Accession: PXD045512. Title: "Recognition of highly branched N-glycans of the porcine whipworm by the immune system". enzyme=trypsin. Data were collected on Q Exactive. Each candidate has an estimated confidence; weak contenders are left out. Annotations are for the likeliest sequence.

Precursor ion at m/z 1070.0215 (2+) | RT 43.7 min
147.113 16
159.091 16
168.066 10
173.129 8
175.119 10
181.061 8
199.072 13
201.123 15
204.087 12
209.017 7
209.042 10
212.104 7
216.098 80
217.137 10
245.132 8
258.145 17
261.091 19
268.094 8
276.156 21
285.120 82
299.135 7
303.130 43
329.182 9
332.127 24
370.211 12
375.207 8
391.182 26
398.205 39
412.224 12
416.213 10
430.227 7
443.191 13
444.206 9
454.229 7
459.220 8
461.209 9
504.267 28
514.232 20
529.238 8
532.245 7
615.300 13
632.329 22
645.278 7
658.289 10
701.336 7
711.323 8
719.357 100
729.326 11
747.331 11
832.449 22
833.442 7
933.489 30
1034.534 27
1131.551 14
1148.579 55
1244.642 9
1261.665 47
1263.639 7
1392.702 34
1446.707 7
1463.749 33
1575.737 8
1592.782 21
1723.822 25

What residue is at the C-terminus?
Lysine (K).

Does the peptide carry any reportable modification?
Modifications to report: none.

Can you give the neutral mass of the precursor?
2138.028 Da, i.e. (m/z − 1.00728) × 2.

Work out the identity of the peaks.
147.113,y(1)
276.156,y(2)
391.182,y(3)
504.267,y(4)
632.329,y(5)
719.357,y(6)
832.449,y(7)
933.489,y(8)
1034.534,y(9)
1148.579,y(10)
1261.665,y(11)
1392.702,y(12)
1463.749,y(13)
1592.782,y(14)
1723.822,y(15)
216.098,b(2)
303.130,b(3)
416.213,b(4)
747.331,b(7)
258.145,y(2)-H2O
615.300,y(5)-NH3
1131.551,y(10)-NH3
1244.642,y(11)-NH3
1446.707,y(13)-NH3
199.072,b(2)-NH3
285.120,b(3)-H2O
398.205,b(4)-H2O
658.289,b(6)-H2O
729.326,b(7)-H2O
173.129,internal SI-CO
201.123,internal SI
217.137,internal IM-CO
245.132,internal IM
261.091,internal ME
329.182,internal QSI
332.127,internal MEA
430.227,internal LNTT
444.206,internal SQLD
461.209,internal SIME

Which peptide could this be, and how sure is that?
SQSIMEAMLNTTISQLDEK
Assignment confidence: 99%

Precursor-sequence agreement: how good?
+2.3 ppm, based on a calculated m/z of 1070.0190.

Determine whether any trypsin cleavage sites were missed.
It has none.